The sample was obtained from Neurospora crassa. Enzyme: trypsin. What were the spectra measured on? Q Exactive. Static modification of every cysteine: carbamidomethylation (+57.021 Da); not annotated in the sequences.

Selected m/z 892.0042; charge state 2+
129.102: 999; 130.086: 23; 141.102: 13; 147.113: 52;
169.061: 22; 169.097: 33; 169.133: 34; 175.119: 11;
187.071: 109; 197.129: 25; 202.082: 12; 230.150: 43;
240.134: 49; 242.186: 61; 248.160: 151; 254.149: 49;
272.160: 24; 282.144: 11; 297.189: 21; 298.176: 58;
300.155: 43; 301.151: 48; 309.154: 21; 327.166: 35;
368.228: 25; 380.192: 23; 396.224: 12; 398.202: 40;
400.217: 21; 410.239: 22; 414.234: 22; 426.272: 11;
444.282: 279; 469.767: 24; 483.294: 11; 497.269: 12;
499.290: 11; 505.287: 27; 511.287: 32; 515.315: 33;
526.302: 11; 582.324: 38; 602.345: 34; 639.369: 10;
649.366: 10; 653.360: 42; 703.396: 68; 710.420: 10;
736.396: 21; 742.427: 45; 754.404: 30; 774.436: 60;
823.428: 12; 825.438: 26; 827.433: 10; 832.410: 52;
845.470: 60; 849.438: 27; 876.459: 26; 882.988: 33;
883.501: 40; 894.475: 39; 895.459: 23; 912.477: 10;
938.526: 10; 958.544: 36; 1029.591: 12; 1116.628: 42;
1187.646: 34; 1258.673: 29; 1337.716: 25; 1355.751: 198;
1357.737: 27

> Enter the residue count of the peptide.
19 amino acid residues.

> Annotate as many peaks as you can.
129.102 y1-H2O
444.282 y4
1355.751 y15
248.160 y2
187.071 b2
703.396 y7
242.186 internal-IK
845.470 y9
774.436 y8
298.176 internal-PVT
147.113 y1
240.134 internal-PAA
301.151 internal-AASA
742.427 y16++
230.150 y2-H2O
300.155 b3
1116.628 y12
398.202 internal-PAASA
582.324 b13-H2O++
958.544 y10
327.166 internal-PAAS
1187.646 y13
602.345 y6
169.133 internal-PV-CO
882.988 precursor-H2O++
515.315 y5
169.097 internal-PA
511.287 internal-PAASAL
754.404 b8
505.287 b11++
825.438 b9
197.129 internal-PV
368.228 internal-KPAA
272.160 a3
469.767 b10++
130.086 y1-NH3
410.239 b4-H2O
414.234 y9-H2O++
169.061 b2-H2O
297.189 internal-KPA
736.396 b8-H2O
141.102 internal-PA-CO
1029.591 y11
282.144 b3-H2O
426.272 y4-H2O
938.526 b10
649.366 b7-H2O

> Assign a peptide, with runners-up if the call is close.
EGIKPAASALAATSAPVTK
Confidence: secure, 99%

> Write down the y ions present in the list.
y1, y2, y4, y5, y6, y7, y8, y9, y10, y11, y12, y13, y15 and y16.

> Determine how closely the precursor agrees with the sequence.
Expected m/z 892.0016; deviation +2.9 ppm.

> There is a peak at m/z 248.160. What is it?
Ion y2 is the peak at m/z 248.160: the last 2 residues (TK), charge 1+.

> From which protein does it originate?
Histidine biosynthesis trifunctional protein (his-3, P07685), residues 401 to 419.